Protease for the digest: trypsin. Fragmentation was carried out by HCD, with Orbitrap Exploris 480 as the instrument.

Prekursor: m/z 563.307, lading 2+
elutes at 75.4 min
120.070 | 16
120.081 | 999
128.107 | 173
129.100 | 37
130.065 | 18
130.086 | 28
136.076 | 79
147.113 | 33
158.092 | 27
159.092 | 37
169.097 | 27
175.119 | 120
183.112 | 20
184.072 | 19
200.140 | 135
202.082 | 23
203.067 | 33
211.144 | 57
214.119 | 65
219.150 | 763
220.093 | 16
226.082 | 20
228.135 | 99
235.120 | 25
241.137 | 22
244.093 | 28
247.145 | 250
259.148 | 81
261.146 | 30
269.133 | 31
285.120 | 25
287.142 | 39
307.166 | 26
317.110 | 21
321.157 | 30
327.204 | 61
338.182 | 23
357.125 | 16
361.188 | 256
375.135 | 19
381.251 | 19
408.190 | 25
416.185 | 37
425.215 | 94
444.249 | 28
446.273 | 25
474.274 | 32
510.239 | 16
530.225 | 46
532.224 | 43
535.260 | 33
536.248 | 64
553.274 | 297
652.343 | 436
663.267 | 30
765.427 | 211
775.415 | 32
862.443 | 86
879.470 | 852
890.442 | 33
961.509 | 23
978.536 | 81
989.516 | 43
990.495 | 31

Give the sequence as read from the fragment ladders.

The neutral mass is 1124.599 Da for the 2+ precursor at m/z 563.307.

Reading the y ions from the C-terminus, with water plus a proton (19.018) as the start:
y1 175.119: +156.101 = R
y2 338.182: +163.063 = Y
y3 425.215: +87.033 = S
y4 553.274: +128.059 = Q
y5 652.343: +99.069 = V
y6 765.427: +113.084 = L/I
y7 879.470: +114.043 = N
y8 978.536: +99.066 = V
Gap between the last y ion and the whole peptide (MH+): 147.07 = F

b series (read from the N-terminus; start 1.007, a proton):
b2 247.145: +246.138 = tentatively F + V, order unknown
b3 361.188: +114.043 = N
b4 474.274: +113.086 = L/I

Match: FVNLVQSYR, calculated mass 1124.598 Da. These steps cannot tell L from I.

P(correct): 99%
Fragment ions: imm F (120.081); y7 (879.470); a2 (219.150); y5 (652.343); y4 (553.274); b3 (361.188); b2 (247.145); y6 (765.427); NL-CO internal (200.140); y1 (175.119); NL internal (228.135); y3 (425.215); y7-NH3 (862.443); y8 (978.536); imm Y (136.076); VN internal (214.119); y4-NH3 (536.248); VNL internal (327.204); y4-H2O (535.260); b4 (474.274); y2-NH3 (321.157); y1-NH3 (158.092); y3-NH3 (408.190); y8-NH3 (961.509); y2 (338.182)